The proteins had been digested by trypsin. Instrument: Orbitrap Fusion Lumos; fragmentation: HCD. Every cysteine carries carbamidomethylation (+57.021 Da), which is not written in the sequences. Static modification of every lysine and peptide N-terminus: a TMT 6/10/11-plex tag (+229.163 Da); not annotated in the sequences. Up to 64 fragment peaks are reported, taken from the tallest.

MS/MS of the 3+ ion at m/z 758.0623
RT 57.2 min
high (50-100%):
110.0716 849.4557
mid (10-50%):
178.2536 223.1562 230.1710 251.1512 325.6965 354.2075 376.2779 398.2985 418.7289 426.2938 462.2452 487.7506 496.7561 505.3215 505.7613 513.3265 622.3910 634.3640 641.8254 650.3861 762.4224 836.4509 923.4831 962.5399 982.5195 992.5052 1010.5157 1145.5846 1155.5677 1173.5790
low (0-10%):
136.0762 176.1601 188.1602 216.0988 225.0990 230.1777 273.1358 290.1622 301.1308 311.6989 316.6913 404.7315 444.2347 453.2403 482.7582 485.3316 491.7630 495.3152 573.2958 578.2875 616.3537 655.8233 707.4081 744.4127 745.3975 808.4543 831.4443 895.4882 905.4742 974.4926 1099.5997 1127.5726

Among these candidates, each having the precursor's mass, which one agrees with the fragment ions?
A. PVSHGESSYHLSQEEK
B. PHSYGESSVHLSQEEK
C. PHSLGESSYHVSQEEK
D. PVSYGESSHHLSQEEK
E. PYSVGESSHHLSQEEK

Answer: A, PVSHGESSYHLSQEEK. The number of matched b and y ions is 21 for A, 9 for B, 5 for C, 11 for D and 9 for E.

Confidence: 0.99
Annotated peaks: 110.0716: immonium H, 849.4557: y_5, 230.1710: cleaved tag, 418.7289: b_6²⁺, 1145.5846: a_9, 496.7561: b_8-H2O²⁺, 962.5399: y_6, 376.2779: y_1, 505.3215: y_2, 1173.5790: b_9, 513.3265: b_3, 634.3640: y_3, 650.3861: b_4, 1010.5157: b_8, 426.2938: b_2, 992.5052: b_8-H2O, 836.4509: b_6, 1155.5677: b_9-H2O, 223.1562: int. HL-CO, 251.1512: int. HL, 325.6965: b_4²⁺, 462.2452: b_7²⁺, 762.4224: y_4, 354.2075: b_5²⁺, 505.7613: b_8²⁺, 398.2985: a_2, 923.4831: b_7, 982.5195: a_8, 622.3910: a_4, 453.2403: b_7-H2O²⁺, 136.0762: immonium Y, 578.2875: b_9-H2O²⁺, 707.4081: b_5, 745.3975: y_4-NH3, 273.1358: int. YH-CO, 1099.5997: y_7, 655.8233: b_10²⁺, 808.4543: a_6, 616.3537: y_3-H2O, 216.0988: int. SQ, 301.1308: int. YH, 495.3152: b_3-H2O, 831.4443: y_5-H2O, 895.4882: a_7, 225.0990: int. SH, 316.6913: b_4-H2O²⁺, 744.4127: y_4-H2O, 485.3316: a_3, 905.4742: b_7-H2O